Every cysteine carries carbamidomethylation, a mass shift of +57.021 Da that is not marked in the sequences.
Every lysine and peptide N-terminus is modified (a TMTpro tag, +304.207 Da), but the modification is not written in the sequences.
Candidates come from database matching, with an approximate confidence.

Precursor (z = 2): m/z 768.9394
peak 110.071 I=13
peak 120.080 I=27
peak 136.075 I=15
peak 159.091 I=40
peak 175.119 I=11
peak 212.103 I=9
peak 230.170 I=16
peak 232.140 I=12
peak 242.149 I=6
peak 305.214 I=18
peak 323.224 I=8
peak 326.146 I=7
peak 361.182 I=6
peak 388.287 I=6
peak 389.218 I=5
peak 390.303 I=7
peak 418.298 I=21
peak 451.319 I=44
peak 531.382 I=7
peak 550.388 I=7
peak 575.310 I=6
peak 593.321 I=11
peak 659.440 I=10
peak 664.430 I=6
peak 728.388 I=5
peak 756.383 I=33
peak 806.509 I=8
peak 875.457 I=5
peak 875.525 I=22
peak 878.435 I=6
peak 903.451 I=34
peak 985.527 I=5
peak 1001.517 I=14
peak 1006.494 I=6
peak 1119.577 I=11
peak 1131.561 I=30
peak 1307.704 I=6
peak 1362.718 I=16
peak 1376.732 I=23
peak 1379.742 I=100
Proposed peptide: LIQFLQEEGR
Assignment confidence: very strong
Also possible: none close
Modified residues: only the fixed ones; Chemical formula: C63[13C]7H114N16[15N]2O20; Calculated monoisotopic mass: 1535.8632 Da; Precursor error: +0.7 ppm; Matched intensity: 24%; Bonds covered: 7 of 9; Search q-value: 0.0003; Observed mass: 1535.864 Da
Interpreted peaks: 120.080 Imm-F; 418.298 b1; 305.214 tag ion; 232.140 y2; 175.119 y1; 1119.577 y9; 659.440 b3; 806.509 b4; 390.303 a1; 531.382 b2; 361.182 y3; 878.435 y7; 1006.494 y8; 389.218 internal IQF
Probably co-isolated: NSSYFVEWIPNNVK [z=3] - 451.319 y1; 550.388 y2; 593.321 b3; 664.430 y3; 756.383 b4; 875.525 y5; 903.451 b5; 1131.561 b7

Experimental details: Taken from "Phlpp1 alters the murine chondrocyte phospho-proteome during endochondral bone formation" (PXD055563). The sample material stems from Mus musculus. Sample conditions: material: chondrocytes; extract: total protein (unenriched); fraction: 01. The digest was prepared with trypsin. Mass spectrometer: Orbitrap Fusion Lumos.